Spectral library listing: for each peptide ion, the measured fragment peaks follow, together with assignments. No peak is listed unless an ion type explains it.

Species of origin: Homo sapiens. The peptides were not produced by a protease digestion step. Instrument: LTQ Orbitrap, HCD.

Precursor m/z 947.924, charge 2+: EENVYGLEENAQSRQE
1260.5753 : 999 [y11]
1423.6377 : 877 [y12]
1090.4706 : 545 [y9]
355.1229 : 495 [b3-H2O]
373.1335 : 441 [b3]
961.4281 : 318 [y8]
832.3871 : 211 [y7]
1203.5522 : 207 [y10]
241.0805 : 206 [b2-H2O]
259.0911 : 196 [b2]
454.1910 : 175 [b4-H2O]
519.2488 : 160 [y4]
718.3441 : 159 [y6]
444.2068 : 148 [a4]
472.2021 : 144 [b4]
186.1228 : 140 [internal-NV-CO]
1406.6174 : 106 [y12-NH3]
647.3098 : 104 [y5]
1243.5533 : 99 [y11-NH3]
1522.7061 : 97 [y13]
136.0752 : 92 [immonium Y]
432.2183 : 77 [y3]
214.1178 : 70 [internal-NV]
1242.5647 : 68 [y11-H2O]
1072.4614 : 66 [y9-H2O]
815.3597 : 61 [y7-NH3]
244.0917 : 52 [internal-EN]
258.1070 : 45 [y2-H2O]
1405.6315 : 44 [y12-H2O]
1074.4454 : 38 [y9-NH3 M+1]
805.3668 : 38 [b7]
943.4207 : 37 [y8-H2O]
1073.4464 : 31 [y9-NH3]
1636.7533 : 30 [y14]
674.2764 : 30 [b6-H2O]
Chance of being right: 99%

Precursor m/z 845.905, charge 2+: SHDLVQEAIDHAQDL
225.0971 : 999 [b2]
340.1234 : 781 [b3]
453.2073 : 502 [b4]
552.2760 : 326 [b5]
110.0710 : 259 [immonium H]
583.2811 : 199 [y5]
1122.5034 : 193 [y10-NH3]
1238.5980 : 179 [y11]
1466.7091 : 179 [y13]
698.3070 : 170 [y6]
1139.5266 : 144 [y10]
1108.5168 : 142 [b10]
253.0916 : 127 [internal-HD]
425.2127 : 126 [a4]
524.2800 : 126 [a5]
809.3741 : 121 [b7]
882.4284 : 113 [y8]
880.4131 : 112 [b8]
322.1131 : 107 [b3-H2O]
357.1756 : 105 [y3-H2O]
197.1020 : 104 [a2]
623.2938 : 95 [b11++]
200.1025 : 84 [internal-AQ]
811.3831 : 84 [y7]
993.4965 : 82 [b9]
452.1859 : 80 [internal-DHAQ]
780.3543 : 79 [b14++]
1121.5146 : 79 [y10-H2O]
793.3796 : 78 [y7-H2O]
1220.5822 : 77 [y11-H2O]
1351.6747 : 72 [y12]
209.1025 : 71 [internal-HA]
324.1284 : 70 [internal-DHA]
1449.6790 : 68 [y13-NH3]
680.3345 : 65 [b6]
864.4124 : 64 [y8-H2O]
658.8127 : 57 [b12++]
366.1756 : 52 [internal-HDL]
437.2105 : 50 [internal-AIDH]
207.0866 : 48 [b2-H2O]
Chance of being right: 99%